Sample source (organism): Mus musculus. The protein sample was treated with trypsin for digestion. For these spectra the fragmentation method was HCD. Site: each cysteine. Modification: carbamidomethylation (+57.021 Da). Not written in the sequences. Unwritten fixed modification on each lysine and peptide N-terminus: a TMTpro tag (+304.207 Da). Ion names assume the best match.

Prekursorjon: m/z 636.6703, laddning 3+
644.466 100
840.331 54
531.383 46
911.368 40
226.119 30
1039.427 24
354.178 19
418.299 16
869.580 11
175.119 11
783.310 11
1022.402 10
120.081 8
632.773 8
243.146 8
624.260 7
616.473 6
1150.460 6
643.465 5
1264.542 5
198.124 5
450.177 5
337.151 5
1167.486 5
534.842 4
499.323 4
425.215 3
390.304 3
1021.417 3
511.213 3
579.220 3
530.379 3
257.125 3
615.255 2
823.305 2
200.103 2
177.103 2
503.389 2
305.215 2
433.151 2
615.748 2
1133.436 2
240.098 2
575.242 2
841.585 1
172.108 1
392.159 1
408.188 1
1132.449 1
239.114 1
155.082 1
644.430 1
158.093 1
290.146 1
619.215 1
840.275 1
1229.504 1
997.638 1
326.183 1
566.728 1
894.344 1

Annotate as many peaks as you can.
175.119 y1 +R
290.146 y2 +D
450.177 y3 +C
579.220 y4 +E
783.310 y6 +FG
392.159 y6 2+
840.331 y7 +G
911.368 y8 +A
1039.427 y9 +Q
1167.486 y10 +Q
1264.542 y11 +P
632.773 y11 2+
418.299 b1 +L
531.383 b2 +L
644.466 b3 +L
869.580 b5 +PQ
997.638 b6 +Q
158.093 y1-NH3
433.151 y3-NH3
619.215 y5-NH3
823.305 y7-NH3
894.344 y8-NH3
1021.417 y9-H2O
1022.402 y9-NH3
511.213 y9-H2O 2+
1150.460 y10-NH3
575.242 y10-H2O 2+
624.260 y11-NH3 2+
390.304 a1
503.389 a2
616.473 a3
841.585 a5
172.108 internal QA-CO
198.124 internal PQ-CO
200.103 internal QA
226.119 internal PQ
257.125 internal QQ
354.178 internal PQQ
425.215 internal PQQA
120.081 Imm-F
305.215 cleaved tag

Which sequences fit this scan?
LLLPQQAGFGECDR
Certainty: 99%

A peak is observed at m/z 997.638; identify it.
At m/z 997.638 the ion is b6, which denotes the first 6 residues (LLLPQQ), charge 1+.